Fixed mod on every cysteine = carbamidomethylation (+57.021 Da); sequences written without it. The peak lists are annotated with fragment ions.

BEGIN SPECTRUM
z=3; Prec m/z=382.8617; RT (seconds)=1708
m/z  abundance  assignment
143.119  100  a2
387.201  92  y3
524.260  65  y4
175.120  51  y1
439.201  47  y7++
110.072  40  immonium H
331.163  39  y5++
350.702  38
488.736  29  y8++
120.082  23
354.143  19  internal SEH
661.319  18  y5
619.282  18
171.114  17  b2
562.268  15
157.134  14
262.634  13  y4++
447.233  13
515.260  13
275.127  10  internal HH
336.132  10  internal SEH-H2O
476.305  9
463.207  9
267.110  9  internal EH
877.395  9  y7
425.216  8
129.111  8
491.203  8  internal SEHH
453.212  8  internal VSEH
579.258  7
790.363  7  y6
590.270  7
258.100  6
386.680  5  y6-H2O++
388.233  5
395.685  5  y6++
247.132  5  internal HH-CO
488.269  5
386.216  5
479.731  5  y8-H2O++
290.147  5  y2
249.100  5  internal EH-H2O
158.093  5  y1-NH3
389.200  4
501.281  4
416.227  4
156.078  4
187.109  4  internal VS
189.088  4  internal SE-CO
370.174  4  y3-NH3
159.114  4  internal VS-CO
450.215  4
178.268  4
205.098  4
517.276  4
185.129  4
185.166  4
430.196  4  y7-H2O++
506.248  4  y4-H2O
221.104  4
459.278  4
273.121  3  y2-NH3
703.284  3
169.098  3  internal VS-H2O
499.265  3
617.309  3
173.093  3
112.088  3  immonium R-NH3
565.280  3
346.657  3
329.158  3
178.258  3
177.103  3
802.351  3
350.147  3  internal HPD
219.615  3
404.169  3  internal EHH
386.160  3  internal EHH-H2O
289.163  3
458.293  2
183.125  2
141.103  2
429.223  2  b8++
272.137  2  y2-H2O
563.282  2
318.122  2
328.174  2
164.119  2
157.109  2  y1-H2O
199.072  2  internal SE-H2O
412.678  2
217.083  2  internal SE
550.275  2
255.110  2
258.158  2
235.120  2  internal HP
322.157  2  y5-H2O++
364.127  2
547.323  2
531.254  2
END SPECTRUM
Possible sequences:
* GLVSEHHPDR	very strong
Modifications: none; Formula: C48H75N17O16; Error: +4.8 ppm; Bonds covered: 8 of 9; Protein: Molecular chaperone protein, DnaJ family (djlA, Q2K6A7); Protein positions: 191-200; Species: Rhizobium etli

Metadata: In terms of species, the sample is from Rhizobium etli CFN 42. Experimental condition: strain: CFN42; material: bacteroids from root nodules; setting: symbiosis with Phaseolus vulgaris; time: 18 days post-inoculation. Proteolysis was carried out with trypsin. How were the spectra acquired? On LTQ, using HCD.